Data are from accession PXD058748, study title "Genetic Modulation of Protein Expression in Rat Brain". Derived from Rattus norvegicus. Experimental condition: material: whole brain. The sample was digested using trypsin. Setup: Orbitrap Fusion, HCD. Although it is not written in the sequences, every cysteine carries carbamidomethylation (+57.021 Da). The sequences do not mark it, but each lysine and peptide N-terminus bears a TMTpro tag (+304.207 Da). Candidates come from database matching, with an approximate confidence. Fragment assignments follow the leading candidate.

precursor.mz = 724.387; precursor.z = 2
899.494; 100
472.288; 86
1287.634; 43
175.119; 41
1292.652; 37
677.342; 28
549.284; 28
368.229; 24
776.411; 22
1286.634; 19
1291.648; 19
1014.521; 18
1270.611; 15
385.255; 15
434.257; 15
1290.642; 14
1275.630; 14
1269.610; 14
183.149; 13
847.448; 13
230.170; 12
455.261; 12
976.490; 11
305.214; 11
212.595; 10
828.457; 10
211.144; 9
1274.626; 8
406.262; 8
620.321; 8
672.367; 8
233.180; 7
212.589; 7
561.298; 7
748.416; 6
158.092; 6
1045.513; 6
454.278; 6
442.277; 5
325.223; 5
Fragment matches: 158.092 y_1-NH3, 175.119 y_1, 183.149 int(PL-CO), 211.144 int(PL), 305.214 cleaved tag, 368.229 y_3-NH3, 385.255 y_3, 406.262 a_1, 434.257 b_1, 454.278 y_4-H2O, 455.261 y_4-NH3, 472.288 y_4, 549.284 b_2, 620.321 b_3, 672.367 y_6, 677.342 b_4, 748.416 a_5, 776.411 b_5, 828.457 y_8, 847.448 b_6, 899.494 y_9, 976.490 b_7, 1014.521 y_10, 1045.513 b_8-H2O
Proposed sequence: EDAGVAESPLR, 99%
Molecular formula: C55[13C]7H103N15[15N]2O22 | Intensity explained: 68% | Cleavages seen: 9 of 10 | From protein: Nuclear pore complex protein Nup88 (Nup88, O08658) | Protein positions: 511-521 | Measured neutral mass: 1446.759 Da | Stretches of unproven order: P9-L10